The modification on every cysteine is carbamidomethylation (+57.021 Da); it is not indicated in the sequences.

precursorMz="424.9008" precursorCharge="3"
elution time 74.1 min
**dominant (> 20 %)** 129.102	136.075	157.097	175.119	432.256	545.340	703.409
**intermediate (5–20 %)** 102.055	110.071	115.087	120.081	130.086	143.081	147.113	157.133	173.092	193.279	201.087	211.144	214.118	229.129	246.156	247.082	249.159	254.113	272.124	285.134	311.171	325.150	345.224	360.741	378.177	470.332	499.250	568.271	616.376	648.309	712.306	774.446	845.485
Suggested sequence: GVEAAAASAISVAR 0.99
Formula: C53H93N17O19; Theoretical neutral mass: 1271.6834 Da; Precursor error: -2.2 ppm; Bonds covered: 10 of 13; Source protein: Plasma protease C1 inhibitor (SERPING1, P05155); Organism: Homo sapiens; Residues whose order the peaks leave open: G1-V2, E3-A5
Explained peaks:
ion	m/z
y1	175.119
y2	246.156
y3	345.224
y4	432.256
y5	545.340
y6	616.376
y7	703.409
y8	774.446
y9	845.485
b2	157.097
b6	499.250
y2-NH3	229.129
a2	129.102
internal AA-CO	115.087
internal AA	143.081
internal EA-CO	173.092
internal EA	201.087
internal AAA	214.118
internal EAA-H2O	254.113
internal EAA	272.124
imm. E	102.055

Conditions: The sample comes from Homo sapiens. Fragmentation technique: HCD.